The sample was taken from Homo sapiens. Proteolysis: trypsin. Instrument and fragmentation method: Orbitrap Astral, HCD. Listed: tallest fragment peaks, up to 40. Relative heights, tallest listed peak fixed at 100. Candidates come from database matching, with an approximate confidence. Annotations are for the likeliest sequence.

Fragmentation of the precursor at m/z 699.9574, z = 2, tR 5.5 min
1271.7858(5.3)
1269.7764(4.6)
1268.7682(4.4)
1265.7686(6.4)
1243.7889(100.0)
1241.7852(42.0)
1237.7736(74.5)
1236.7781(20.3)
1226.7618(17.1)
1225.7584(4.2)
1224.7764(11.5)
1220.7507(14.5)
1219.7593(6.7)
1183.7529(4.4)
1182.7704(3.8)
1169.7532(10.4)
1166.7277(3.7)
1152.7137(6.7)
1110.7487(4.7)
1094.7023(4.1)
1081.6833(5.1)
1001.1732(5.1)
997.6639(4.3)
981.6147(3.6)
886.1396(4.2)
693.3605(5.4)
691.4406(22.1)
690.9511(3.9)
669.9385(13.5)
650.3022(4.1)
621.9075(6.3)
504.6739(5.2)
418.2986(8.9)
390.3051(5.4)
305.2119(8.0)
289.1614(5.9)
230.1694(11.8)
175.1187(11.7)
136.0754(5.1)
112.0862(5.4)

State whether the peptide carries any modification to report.
Yes, this peptide has a TMTpro tag on the N-terminus and a TMTpro tag on K3.

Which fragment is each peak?
y(1)	175.12
y(3)	289.16
y(6)	981.61
b(1)	418.30
b(3)	997.66
b(4)	1110.75
a(1)	390.31
precursor-H2O²⁺	690.95
precursor-NH3²⁺	691.44
imm(R-NH3)	112.09
tag ion	305.21

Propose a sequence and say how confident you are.
[+304.2071]-IFK[+304.2071]LGGR (0.95)

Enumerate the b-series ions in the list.
b1, b3 and b4.